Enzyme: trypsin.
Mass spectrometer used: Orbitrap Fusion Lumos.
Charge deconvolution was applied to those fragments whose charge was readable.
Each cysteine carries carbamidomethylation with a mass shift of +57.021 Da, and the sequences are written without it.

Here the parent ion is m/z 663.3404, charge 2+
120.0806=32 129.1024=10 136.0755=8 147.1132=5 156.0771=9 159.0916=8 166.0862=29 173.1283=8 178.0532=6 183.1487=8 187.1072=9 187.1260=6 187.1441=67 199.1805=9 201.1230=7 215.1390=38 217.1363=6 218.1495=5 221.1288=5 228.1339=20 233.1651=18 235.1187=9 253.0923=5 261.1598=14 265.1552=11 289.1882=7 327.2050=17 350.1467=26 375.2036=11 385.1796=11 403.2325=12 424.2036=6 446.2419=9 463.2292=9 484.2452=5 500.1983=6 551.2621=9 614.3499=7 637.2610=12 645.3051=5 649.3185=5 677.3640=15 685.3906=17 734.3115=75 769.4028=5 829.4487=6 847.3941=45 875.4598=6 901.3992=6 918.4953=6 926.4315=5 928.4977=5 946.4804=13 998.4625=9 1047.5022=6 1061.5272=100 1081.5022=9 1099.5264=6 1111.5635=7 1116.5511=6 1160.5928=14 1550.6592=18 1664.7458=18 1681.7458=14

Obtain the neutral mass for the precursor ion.
Computed: 1324.666 Da. Method: (m/z − 1.00728) × 2.

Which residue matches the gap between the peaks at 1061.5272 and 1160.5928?
The gap is 99.0656, which matches valine (V), residue mass 99.0684.

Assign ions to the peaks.
1061.5272 b10; 187.1441 a2; 215.1390 b2; 120.0806 immonium F; 166.0862 y1; 350.1467 internal PHD; 677.3640 b6; 1160.5928 b11; 265.1552 y2; 463.2292 internal LPHD; 998.4625 y9; 901.3992 y8; 875.4598 b8; 649.3185 y6; 928.4977 b9-H2O

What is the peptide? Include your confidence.
TILPHDPTADVF (99%)

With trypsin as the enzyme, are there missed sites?
No.